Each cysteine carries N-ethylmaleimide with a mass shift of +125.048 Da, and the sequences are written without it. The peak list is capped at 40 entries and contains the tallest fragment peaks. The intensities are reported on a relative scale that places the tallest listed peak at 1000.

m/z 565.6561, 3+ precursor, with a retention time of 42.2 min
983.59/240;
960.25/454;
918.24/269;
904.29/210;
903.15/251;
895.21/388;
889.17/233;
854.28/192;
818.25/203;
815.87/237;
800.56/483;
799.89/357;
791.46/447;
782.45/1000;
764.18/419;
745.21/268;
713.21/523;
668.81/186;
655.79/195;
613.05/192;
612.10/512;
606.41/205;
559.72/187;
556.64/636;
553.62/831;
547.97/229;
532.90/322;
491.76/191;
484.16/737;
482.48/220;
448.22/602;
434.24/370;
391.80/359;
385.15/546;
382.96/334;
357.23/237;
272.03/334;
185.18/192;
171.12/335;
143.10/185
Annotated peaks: 385.15 y(3) +LPR | 484.16 y(4) +V | 612.10 y(5) +Q | 713.21 y(6) +T | 357.23 y(6)^2 | 800.56 y(7) +S | 791.46 y(14)^2 | 171.12 b(2) +LG | 391.80 b(7)^2 | 895.21 b(8) +I | 448.22 b(8)^2 | 491.76 b(9)^2 +S | 606.41 b(11)^2 +TQ | 655.79 b(12)^2 +V | 143.10 a(2) | 272.03 y(2) or b(3) | 782.45 b(7) or y(14)-H2O^2 | 559.72 precursor-H2O^3 | 613.05 y(5) 13C
Rank 1: LGTRPQEISTQVLPR
Conf.: 0.99
Mods: none
Formula: C73H127N23O23
Mass error: -0.6 ppm
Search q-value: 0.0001
Measured neutral mass: 1693.946 Da

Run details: The proteins were cleaved with trypsin. Mass spectrometer Orbitrap Fusion Lumos, fragmentation HCD. Fragment masses are of low resolution, good to about 0.5 m/z.